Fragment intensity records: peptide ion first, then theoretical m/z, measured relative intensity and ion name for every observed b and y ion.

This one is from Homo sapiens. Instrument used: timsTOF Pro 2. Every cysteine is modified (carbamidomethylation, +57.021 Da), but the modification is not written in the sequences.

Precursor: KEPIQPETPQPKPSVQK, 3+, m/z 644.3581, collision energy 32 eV
258.14; I=53 b2,
275.17; I=73 y2,
374.24; I=55 y3,
392.24; I=100 y7(2+),
461.27; I=30 y4,
462.25; I=63 b8(2+),
468.28; I=34 b4,
504.80; I=80 y9(2+),
558.32; I=61 y5,
596.34; I=31 b5,
668.37; I=87 y12(2+),
732.40; I=41 y13(2+),
783.47; I=56 y7,
788.94; I=81 y14(2+),
822.44; I=46 b7,
837.46; I=49 y15(2+),
901.99; I=33 y16(2+),
911.53; I=47 y8,
923.48; I=46 b8,
1008.58; I=32 y9,
1109.63; I=23 y10,
1238.67; I=49 y11,
1335.73; I=46 y12

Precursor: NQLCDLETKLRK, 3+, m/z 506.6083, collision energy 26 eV
243.11; I=20 b2,
303.21; I=26 y2,
323.22; I=40 y5(2+),
356.19; I=25 b3,
416.30; I=29 y3,
444.29; I=36 y7(2+),
501.80; I=36 y8(2+),
516.22; I=31 b4,
581.82; I=100 y9(2+),
638.36; I=55 y10(2+),
645.44; I=25 y5,
702.39; I=31 y11(2+),
744.33; I=27 b6,
774.48; I=16 y6,
873.38; I=3 b7,
887.57; I=11 y7,
1002.59; I=15 y8

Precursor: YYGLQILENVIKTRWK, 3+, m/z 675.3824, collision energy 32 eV
327.13; I=15 b2,
384.16; I=19 b3,
416.26; I=25 y6(2+),
489.29; I=5 y3,
497.24; I=6 b4,
590.34; I=12 y4,
625.30; I=11 b5,
643.88; I=32 y10(2+),
700.42; I=16 y11(2+),
718.44; I=6 y5,
738.38; I=23 b6,
764.45; I=11 y12(2+),
821.00; I=30 y13(2+),
831.52; I=22 y6,
846.48; I=11 b14(2+),
849.51; I=100 y14(2+),
851.47; I=8 b7,
931.04; I=24 y15(2+),
980.51; I=10 b8,
1044.63; I=9 y8,
1193.62; I=3 b10,
1286.76; I=4 y10

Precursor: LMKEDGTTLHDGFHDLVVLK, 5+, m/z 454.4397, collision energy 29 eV
359.27; I=68 y3,
412.26; I=100 y7(2+),
458.33; I=52 y4,
571.42; I=32 y5,
571.81; I=14 y10(2+),
640.34; I=83 y11(2+),
649.81; I=6 b12(2+),
686.44; I=66 y6,
989.50; I=29 b9,
1142.62; I=36 y10,
1279.68; I=49 y11

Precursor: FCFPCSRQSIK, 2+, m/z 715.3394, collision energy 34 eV
260.20; I=85 y2,
308.11; I=100 b2,
347.23; I=39 y3,
475.29; I=43 y4,
718.42; I=41 y6,
878.45; I=20 y7,
955.39; I=65 b7,
975.50; I=14 y8,
1122.57; I=75 y9,
1283.57; I=70 b10

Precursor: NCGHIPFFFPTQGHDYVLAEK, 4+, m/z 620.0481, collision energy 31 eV
275.08; I=12 b2,
340.15; I=12 b6(2+),
460.28; I=11 y4,
516.26; I=14 y9(2+),
580.29; I=14 y10(2+),
659.81; I=5 b11(2+),
679.30; I=100 b6,
679.34; I=7 y12(2+),
723.83; I=10 b12(2+),
820.88; I=9 b14(2+),
878.39; I=6 b15(2+),
899.94; I=9 y15(2+),
948.47; I=5 y16(2+),
1031.52; I=4 y9,
1101.51; I=8 b19(2+),
1159.57; I=2 y10,
1260.62; I=7 y11,
1318.60; I=4 b11

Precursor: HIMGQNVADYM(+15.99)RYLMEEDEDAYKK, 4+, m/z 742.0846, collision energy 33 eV
251.15; I=33 b2,
275.21; I=33 y2,
284.14; I=41 b5(2+),
341.16; I=30 b6(2+),
377.19; I=36 y6(2+),
390.69; I=85 b7(2+),
439.21; I=35 b4,
499.23; I=43 y8(2+),
567.27; I=52 b5,
624.34; I=29 y5,
681.31; I=48 b6,
753.38; I=32 y6,
780.38; I=19 b7,
851.42; I=24 b8,
868.40; I=21 y7,
918.91; I=23 y14(2+),
966.45; I=18 b9,
984.94; I=48 b16(2+),
997.45; I=23 y8,
1000.44; I=11 y15(2+),
1057.96; I=34 y16(2+),
1093.47; I=100 y17(2+),
1143.01; I=28 y18(2+),
1200.03; I=38 y19(2+),
1264.53; I=23 b21(2+)

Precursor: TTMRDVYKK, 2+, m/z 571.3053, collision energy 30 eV
275.21; I=87 y2,
490.24; I=83 b4,
537.34; I=63 y4,
605.27; I=62 b5,
704.34; I=28 b6,
867.40; I=100 b7,
939.51; I=60 y7,
995.50; I=74 b8

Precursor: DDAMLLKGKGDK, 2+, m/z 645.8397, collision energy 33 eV
302.10; I=49 b3,
319.16; I=40 y3,
433.14; I=47 b4,
504.28; I=100 y5,
546.22; I=56 b5,
632.37; I=68 y6,
659.31; I=55 b6,
745.46; I=88 y7,
858.54; I=58 y8,
972.52; I=51 b9,
989.58; I=49 y9,
1060.62; I=26 y10,
1144.57; I=71 b11

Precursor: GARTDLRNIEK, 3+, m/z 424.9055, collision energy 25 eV
285.17; I=29 b3,
385.72; I=23 b7(2+),
386.21; I=27 b4,
386.74; I=74 y6(2+),
442.74; I=58 b8(2+),
494.77; I=29 y8(2+),
499.28; I=41 b9(2+),
501.24; I=100 b5,
503.28; I=14 y4,
563.80; I=50 b10(2+),
572.83; I=26 y9(2+),
614.33; I=24 b6,
659.38; I=19 y5,
772.47; I=13 y6

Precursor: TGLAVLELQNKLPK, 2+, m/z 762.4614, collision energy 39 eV
244.17; I=54 y2,
272.16; I=52 b3,
343.20; I=69 b4,
357.25; I=29 y3,
442.27; I=29 b5,
555.35; I=36 b6,
599.39; I=100 y5,
684.39; I=91 b7,
727.45; I=36 y6,
797.48; I=30 b8,
840.53; I=58 y7,
969.57; I=23 y8,
1082.66; I=63 y9,
1167.67; I=49 b11,
1181.73; I=31 y10,
1252.76; I=37 y11,
1280.76; I=23 b12,
1365.85; I=53 y12,
1422.87; I=17 y13

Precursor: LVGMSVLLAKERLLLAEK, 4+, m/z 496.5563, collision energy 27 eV
460.28; I=44 y4,
642.41; I=100 y11(2+),
698.95; I=76 y12(2+),
748.48; I=90 y13(2+),
792.00; I=92 y14(2+),
842.55; I=78 y7

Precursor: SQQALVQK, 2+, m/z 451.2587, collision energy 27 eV
216.10; I=25 b2,
344.16; I=21 b3,
374.24; I=40 y3,
415.19; I=26 b4,
487.32; I=100 y4,
528.28; I=15 b5,
558.36; I=43 y5,
686.42; I=72 y6,
755.40; I=39 b7

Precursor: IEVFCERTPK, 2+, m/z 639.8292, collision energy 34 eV
243.13; I=29 b2,
244.17; I=24 y2,
342.20; I=41 b3,
345.21; I=27 y3,
489.27; I=18 b4,
501.31; I=27 y4,
630.36; I=21 y5,
649.30; I=19 b5,
790.39; I=100 y6,
934.45; I=10 b7,
937.46; I=46 y7,
1035.49; I=24 b8,
1036.52; I=40 y8,
1165.57; I=24 y9